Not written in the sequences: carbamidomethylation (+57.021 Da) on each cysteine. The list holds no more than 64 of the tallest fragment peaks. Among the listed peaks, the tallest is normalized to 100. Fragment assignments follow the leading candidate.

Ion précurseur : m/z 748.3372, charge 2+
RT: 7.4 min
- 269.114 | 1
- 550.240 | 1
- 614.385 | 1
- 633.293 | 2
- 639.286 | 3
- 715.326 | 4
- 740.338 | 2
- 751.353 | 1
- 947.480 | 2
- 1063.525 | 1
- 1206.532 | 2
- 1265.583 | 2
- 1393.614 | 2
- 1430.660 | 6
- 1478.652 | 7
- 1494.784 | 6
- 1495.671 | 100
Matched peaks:
- 1495.671: p
- 633.293: y11++
- 1265.583: y11
- 947.480: y8
- 751.353: y6
Candidates:
1. TEGM[Oxidation]NPVKEEMSK [high]
Formula: C60H102N16O24S2; Monoisotopic mass: 1494.6694 Da; Matched intensity: 75%; Residues whose order the peaks leave open: T1-E2, G3-N5, P6-V7, K8-K13

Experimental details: Enzymatic digestion was performed using trypsin.